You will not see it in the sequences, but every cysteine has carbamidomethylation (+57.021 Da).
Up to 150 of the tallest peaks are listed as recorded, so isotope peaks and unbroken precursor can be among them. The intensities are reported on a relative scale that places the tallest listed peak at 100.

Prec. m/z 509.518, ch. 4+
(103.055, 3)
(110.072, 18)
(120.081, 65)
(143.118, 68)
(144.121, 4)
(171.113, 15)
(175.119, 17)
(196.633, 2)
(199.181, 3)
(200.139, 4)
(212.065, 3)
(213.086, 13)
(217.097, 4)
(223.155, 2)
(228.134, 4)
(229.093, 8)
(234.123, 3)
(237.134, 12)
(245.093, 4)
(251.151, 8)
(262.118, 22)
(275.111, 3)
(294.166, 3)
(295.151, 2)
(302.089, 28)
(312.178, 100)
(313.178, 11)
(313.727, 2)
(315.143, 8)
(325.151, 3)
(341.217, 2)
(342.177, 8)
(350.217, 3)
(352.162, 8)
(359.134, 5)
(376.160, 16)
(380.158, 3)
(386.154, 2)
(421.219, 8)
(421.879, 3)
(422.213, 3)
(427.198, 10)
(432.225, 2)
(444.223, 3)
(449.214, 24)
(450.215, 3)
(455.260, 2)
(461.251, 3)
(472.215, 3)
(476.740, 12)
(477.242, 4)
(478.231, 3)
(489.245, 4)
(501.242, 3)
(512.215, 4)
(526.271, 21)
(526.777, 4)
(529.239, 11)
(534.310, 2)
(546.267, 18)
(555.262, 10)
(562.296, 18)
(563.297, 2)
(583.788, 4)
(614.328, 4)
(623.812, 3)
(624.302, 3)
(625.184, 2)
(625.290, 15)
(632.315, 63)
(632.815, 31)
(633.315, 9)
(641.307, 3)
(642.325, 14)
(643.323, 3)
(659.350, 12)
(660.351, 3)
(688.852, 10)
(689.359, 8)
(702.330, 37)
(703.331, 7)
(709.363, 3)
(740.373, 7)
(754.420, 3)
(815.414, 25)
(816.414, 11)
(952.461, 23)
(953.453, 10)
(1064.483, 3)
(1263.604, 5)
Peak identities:
m/z 175.12: y1
m/z 312.18: y2
m/z 427.20: y3
m/z 555.26: y4
m/z 702.33: y5
m/z 815.41: y6
m/z 476.74: y7++
m/z 526.27: y8++
m/z 583.79: y9++
m/z 632.32: y10++
m/z 421.88: y10+++
m/z 688.85: y11++
m/z 171.11: b2
m/z 432.23: b4
m/z 546.27: b5
m/z 659.35: b6
m/z 294.17: y2-H2O
m/z 295.15: y2-NH3
m/z 529.24: b5-NH3
m/z 642.33: b6-NH3
m/z 754.42: b7-H2O
m/z 143.12: a2
m/z 200.14: internal NL-CO
m/z 213.09: internal PD
m/z 223.16: internal HI-CO
m/z 228.13: internal NL
m/z 229.09: internal NN
m/z 234.12: internal FN-CO
m/z 237.13: internal VH
m/z 251.15: internal HI
m/z 262.12: internal FN
m/z 341.22: internal NLL
m/z 342.18: internal NNL
m/z 350.22: internal VHI
m/z 352.16: internal DVH
m/z 376.16: internal FNN
m/z 449.21: internal PDVH
m/z 455.26: internal NNLL
m/z 489.25: internal IFNN
m/z 562.30: internal PDVHI
m/z 709.36: internal PDVHIF
m/z 110.07: immonium H
m/z 120.08: immonium F
m/z 144.12: a2 M+1
m/z 313.18: y2 M+1
m/z 422.21: y10+++ M+1
m/z 450.22: internal PDVH M+1
m/z 477.24: y7++ M+1
m/z 526.78: y8++ M+1
m/z 563.30: internal PDVHI M+1
m/z 632.82: y10++ M+1
m/z 633.32: y10++ M+2
m/z 643.32: b6-NH3 M+1
m/z 660.35: b6 M+1
m/z 689.36: y11++ M+1
m/z 703.33: y5 M+1
m/z 816.41: y6 M+1
Shortlist: {"GIFNNLLPDVHIFQDHR": "almost certain"}
Elemental formula: C93H139N27O25
Intensity explained: 82%
Bond coverage: 14 of 16
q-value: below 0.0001

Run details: Taxon: Arabidopsis thaliana. Experimental condition: strain: Columbia-0; genotype: wild type. Protein digestion was performed with trypsin. The spectra come from Q Exactive HF, and fragmentation was by HCD.